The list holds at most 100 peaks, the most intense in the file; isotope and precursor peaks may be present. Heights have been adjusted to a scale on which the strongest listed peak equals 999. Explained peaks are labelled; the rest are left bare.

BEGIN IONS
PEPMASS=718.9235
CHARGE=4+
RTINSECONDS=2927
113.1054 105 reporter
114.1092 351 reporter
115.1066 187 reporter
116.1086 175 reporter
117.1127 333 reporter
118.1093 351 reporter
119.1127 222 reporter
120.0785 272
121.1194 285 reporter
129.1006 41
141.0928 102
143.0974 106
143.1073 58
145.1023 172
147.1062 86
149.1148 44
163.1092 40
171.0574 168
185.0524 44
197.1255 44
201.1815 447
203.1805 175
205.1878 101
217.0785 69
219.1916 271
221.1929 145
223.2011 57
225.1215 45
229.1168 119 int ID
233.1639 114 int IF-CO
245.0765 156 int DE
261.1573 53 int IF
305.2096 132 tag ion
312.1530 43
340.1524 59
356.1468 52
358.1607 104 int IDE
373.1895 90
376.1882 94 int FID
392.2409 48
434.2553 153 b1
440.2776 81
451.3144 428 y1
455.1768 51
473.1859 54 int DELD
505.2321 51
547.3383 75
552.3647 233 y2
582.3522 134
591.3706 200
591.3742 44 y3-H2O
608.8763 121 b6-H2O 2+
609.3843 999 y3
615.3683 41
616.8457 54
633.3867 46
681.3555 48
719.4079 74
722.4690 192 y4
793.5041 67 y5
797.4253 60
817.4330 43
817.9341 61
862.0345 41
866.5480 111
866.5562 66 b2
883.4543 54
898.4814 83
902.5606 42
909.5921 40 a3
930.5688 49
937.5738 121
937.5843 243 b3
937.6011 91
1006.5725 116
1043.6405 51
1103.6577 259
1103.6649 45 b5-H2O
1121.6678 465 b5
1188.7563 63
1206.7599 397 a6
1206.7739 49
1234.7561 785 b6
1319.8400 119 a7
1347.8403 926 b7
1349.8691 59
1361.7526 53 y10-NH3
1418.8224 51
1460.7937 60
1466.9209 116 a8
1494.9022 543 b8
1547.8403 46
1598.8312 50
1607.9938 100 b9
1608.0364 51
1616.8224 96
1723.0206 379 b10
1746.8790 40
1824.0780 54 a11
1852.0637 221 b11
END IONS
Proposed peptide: [+304.2054]-EK[+304.2054]APSIIFIDELDAIGTK[+304.2054], probability 0.99
Mods: an iTRAQ 8-plex tag on the N-terminus, an iTRAQ 8-plex tag on K2 and an iTRAQ 8-plex tag on K18
Elemental formula: C110[13C]21H218N29[15N]3O38
Error: -2.7 ppm
From protein: 26S proteasome regulatory subunit 6A (Psmc3, O88685)
Position in protein: 280-297
Protein's organism: Mus musculus
Precursor neutral mass: 2871.665 Da
Residues the ladder does not order: P4-S5, L12-D13

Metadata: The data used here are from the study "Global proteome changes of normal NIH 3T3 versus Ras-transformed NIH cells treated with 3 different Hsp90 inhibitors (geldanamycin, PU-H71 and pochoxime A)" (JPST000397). Sample organism: Mus musculus. Sample conditions: material: cultured fibroblast cells; time: 24 h treatment; medium: DMEM with 10% fetal bovine serum; mixed in run: normal NIH-3T3 and Ras-transformed NIH-3T3 cells treated with vehicle (DMSO), geldanamycin, PU-H71 or pochoxime A. Enzyme: trypsin. The mass spectrometer used for acquisition was TripleTOF 5600.